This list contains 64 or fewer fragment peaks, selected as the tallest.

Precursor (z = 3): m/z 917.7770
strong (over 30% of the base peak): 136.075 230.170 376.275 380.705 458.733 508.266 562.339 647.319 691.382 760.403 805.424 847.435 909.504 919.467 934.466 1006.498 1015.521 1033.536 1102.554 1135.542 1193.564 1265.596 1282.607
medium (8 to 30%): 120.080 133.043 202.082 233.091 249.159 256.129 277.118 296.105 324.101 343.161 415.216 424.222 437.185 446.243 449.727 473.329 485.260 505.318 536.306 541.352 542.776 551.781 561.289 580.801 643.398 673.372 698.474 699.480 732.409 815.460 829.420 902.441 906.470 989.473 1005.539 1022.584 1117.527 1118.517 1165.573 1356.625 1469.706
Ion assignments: y1 = 376.275, y2 = 505.318, y3 = 562.339, y4 = 691.382, y5 = 805.424, y6 = 919.467, y7 = 1006.498, y8 = 1135.542, y9 = 1282.607, b2 = 446.243, b4 = 647.319, b5 = 760.403, b6 = 847.435, b7 = 934.466, b8 = 1033.536, b9 = 1193.564, b10 = 1356.625, b11 = 1469.706, y4-H2O = 673.372, y6-NH3 = 902.441, y7-NH3 = 989.473, y8-H2O = 1117.527, y8-NH3 = 1118.517, b6-H2O = 829.420, b8-H2O = 1015.521, a5 = 732.409, a7 = 906.470, a8 = 1005.539, a9 = 1165.573, SN internal = 202.082, FE internal = 277.118, C(+57.02)Y-CO internal = 296.105, C(+57.02)Y internal = 324.101, YIF internal = 424.222, C(+57.02)YI internal = 437.185, F immonium = 120.080, C(cam) immonium = 133.043, Y immonium = 136.075, cleaved tag = 230.170
Match: (+229.16)-SESNLSSVC(+57.02)YIFESNNEGEK(+229.16) [0.99]
Modifications: a TMT 6/10/11-plex tag on the N-terminus, carbamidomethylation on C9 and a TMT 6/10/11-plex tag on K20
Matched intensity: 74%
Bonds covered: 17 of 19
Observed mass: 2750.309 Da
Residues whose order the peaks leave open: S1-E2, S3-N4

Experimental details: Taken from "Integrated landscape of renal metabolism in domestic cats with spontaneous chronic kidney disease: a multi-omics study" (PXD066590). organism=Felis catus. Conditions of this sample: material: kidney cortex. Digestion of the proteins employed trypsin. Source instrument: Orbitrap Fusion Lumos.